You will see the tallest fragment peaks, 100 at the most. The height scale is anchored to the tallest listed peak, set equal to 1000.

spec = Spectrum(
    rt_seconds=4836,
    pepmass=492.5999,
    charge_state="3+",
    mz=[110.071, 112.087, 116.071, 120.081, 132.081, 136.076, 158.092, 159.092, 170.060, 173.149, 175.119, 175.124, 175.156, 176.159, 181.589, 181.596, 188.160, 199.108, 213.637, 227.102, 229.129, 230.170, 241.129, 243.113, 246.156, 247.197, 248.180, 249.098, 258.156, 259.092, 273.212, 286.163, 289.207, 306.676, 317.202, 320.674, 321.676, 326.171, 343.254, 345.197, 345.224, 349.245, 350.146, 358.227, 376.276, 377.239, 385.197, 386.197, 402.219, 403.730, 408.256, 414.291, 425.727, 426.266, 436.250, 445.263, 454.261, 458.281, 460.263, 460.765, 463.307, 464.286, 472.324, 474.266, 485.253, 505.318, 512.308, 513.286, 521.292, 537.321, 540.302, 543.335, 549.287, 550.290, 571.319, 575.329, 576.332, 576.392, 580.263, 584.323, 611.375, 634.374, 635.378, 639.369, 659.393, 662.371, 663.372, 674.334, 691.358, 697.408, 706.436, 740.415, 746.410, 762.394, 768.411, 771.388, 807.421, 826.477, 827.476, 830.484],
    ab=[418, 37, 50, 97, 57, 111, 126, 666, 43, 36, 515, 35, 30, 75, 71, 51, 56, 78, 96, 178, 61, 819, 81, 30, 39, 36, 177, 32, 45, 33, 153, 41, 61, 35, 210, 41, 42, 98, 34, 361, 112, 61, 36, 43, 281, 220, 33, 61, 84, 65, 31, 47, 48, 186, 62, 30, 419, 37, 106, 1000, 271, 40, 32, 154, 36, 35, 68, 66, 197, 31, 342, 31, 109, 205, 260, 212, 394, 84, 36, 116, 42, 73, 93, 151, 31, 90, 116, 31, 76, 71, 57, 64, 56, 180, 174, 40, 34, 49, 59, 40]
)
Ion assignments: {"230.170": "tag ion", "175.119": "y(1)", "110.071": "H immonium", "540.302": "b(2)", "571.319": "y(5)", "377.239": "b(1)", "768.411": "b(4)", "474.266": "y(4)", "639.369": "b(3)", "158.092": "y(1)-NH3", "345.224": "y(3)", "136.076": "Y immonium", "326.171": "int PEV", "120.081": "F immonium", "691.358": "y(6)-NH3", "512.308": "a(2)", "740.415": "a(4)", "349.245": "a(1)", "229.129": "y(2)-NH3", "611.375": "a(3)", "286.163": "y(5)++", "246.156": "y(2)", "112.087": "R-NH3 immonium"}
Peptide call: (tmt)-FYVEHPEVAR
Conf.: 0.99
Intensity explained: 33% | Bonds covered: 9 of 9 | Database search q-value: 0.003 | Measured neutral mass: 1474.778 Da | Specificity: one end was not made by the enzyme | Order not shown by the fragments: none

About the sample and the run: Sample organism: Sus scrofa domesticus. Sample conditions: material: lung tissue; tmt mix: control and hydrogen sulfide inhalation lung samples; fraction: fraction 4. The sample was digested using trypsin. Mass spectrometer Orbitrap Fusion Lumos, fragmentation HCD.